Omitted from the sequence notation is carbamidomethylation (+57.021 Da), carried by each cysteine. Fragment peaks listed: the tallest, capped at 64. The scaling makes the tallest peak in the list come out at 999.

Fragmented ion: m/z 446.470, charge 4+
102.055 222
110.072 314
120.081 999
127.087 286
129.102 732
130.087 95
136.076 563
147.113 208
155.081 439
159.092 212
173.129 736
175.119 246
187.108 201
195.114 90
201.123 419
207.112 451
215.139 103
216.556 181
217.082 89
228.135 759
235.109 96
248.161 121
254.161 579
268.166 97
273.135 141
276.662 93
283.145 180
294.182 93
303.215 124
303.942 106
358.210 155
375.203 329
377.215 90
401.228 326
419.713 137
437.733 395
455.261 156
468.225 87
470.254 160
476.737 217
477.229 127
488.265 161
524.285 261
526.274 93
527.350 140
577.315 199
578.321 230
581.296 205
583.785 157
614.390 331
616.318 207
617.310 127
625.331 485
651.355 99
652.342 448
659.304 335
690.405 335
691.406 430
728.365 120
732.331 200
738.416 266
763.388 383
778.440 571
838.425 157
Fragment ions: 175.119 y1 +R; 303.215 y2 +K; 652.342 y5 +GYE; 838.425 y6 +W; 419.713 y6++; 476.737 y7++ +N; 526.274 y8++ +V; 583.785 y9++ +D; 254.161 b2 +RP; 401.228 b3 +F; 488.265 b4 +S; 617.310 b5 +E; 732.331 b6 +D; 577.315 y4-H2O; 468.225 y7-NH3++; 470.254 b4-H2O; 102.055 immonium E; 120.081 immonium F; 136.076 immonium Y; 159.092 immonium W
First choice: RPFSEDVNWGYEKR - 0.99
Elemental formula: C80H115N23O24 | Theoretical neutral mass: 1781.8485 Da | Cleavages seen: 10 of 13 | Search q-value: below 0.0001 | Protein match: Secretogranin-1 (Chgb, P16014) | Position in protein: 574-587 | Taxon: Mus musculus | Neutral mass: 1781.851 Da | Order not fixed by the main ion series: R1-P2, G10-E12
Likely co-fragmented peptide: GPLTFTTR, charge 2, m/z 446.75; its peaks: 155.081 b2; 268.166 b3; 377.215 y3; 524.285 y4; 625.331 y5; 738.416 y6

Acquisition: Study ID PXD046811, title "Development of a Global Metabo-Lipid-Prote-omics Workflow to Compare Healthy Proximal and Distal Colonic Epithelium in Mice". In terms of species, the sample is from Mus musculus. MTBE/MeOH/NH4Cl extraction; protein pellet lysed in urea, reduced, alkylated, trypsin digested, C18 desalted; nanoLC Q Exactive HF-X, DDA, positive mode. Sample details: genotype: wild type; health: healthy. Protein cleavage by trypsin. Instrument = Q Exactive HF-X; fragmentation = HCD.